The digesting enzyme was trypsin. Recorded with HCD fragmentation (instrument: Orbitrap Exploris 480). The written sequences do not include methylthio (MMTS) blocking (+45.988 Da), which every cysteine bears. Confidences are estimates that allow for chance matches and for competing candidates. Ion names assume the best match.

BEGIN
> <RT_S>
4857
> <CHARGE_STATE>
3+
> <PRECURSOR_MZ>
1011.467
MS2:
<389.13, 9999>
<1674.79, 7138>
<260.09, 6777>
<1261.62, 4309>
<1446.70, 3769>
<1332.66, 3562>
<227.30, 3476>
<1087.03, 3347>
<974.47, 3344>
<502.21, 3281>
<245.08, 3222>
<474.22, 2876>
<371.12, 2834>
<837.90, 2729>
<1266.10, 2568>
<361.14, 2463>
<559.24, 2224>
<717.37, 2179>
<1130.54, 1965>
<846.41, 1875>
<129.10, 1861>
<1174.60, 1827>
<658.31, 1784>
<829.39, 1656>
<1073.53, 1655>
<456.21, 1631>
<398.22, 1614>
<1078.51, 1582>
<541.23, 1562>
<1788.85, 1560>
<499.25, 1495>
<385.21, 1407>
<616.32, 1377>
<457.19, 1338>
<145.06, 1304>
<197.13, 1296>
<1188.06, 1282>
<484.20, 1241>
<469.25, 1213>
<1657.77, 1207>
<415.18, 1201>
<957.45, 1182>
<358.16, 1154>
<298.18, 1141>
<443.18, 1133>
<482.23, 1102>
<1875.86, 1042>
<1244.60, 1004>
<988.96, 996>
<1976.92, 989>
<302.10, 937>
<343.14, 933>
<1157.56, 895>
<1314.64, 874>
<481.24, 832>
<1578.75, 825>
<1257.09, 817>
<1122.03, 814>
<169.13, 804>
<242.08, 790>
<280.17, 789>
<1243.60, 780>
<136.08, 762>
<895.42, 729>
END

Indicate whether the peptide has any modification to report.
No modifications to list.

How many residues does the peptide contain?
29 amino acid residues.

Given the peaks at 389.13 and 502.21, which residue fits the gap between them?
Peak-to-peak difference 113.08; matches leucine or isoleucine (L/I), residue mass 113.08.

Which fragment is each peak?
y3 +NHK 398.22
y4 +A 469.25
y5 +F 616.32
y6 +T 717.37
y7 +E 846.41
y8 +Q 974.47
y9 +V 1073.53
y10 +T 1174.60
y11 +S 1261.62
y12 +A 1332.66
y13 +N 1446.70
y15 +PM 1674.79
y15²⁺ 837.90
y16 +N 1788.85
y17 +S 1875.86
y18 +T 1976.92
y18²⁺ 988.96
y20²⁺ +PV 1087.03
y21²⁺ +S 1130.54
y22²⁺ +D 1188.06
y24²⁺ +GV 1266.10
b2 +SG 145.06
b3 +D 260.09
b4 +E 389.13
b5 +I 502.21
b6 +G 559.24
b7 +V 658.31
y1-H2O 129.10
y7-NH3 829.39
y8-NH3 957.45
y10-NH3 1157.56
y11-H2O 1243.60
y11-NH3 1244.60
y12-H2O 1314.64
y15-NH3 1657.77
y20-NH3²⁺ 1078.51
y21-NH3²⁺ 1122.03
y24-H2O²⁺ 1257.09
b3-H2O 242.08
b4-H2O 371.12
b5-H2O 484.20
b6-H2O 541.23
a4 361.14
a5 474.22
internal PV-CO 169.13
internal PV 197.13
internal DE 245.08
internal PVT-H2O 280.17
internal PVT 298.18
internal GDE 302.10
internal NPM 343.14
internal DEI 358.16
internal IGVD 385.21
internal GDEI 415.18
internal PVTSN 499.25

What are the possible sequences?
SGDEIGVDSPVTSNPMNASTVQETFANHK
Chance of being right: 99%

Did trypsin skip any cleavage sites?
Zero missed sites.

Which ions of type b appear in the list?
b2, b3, b4, b5, b6 and b7.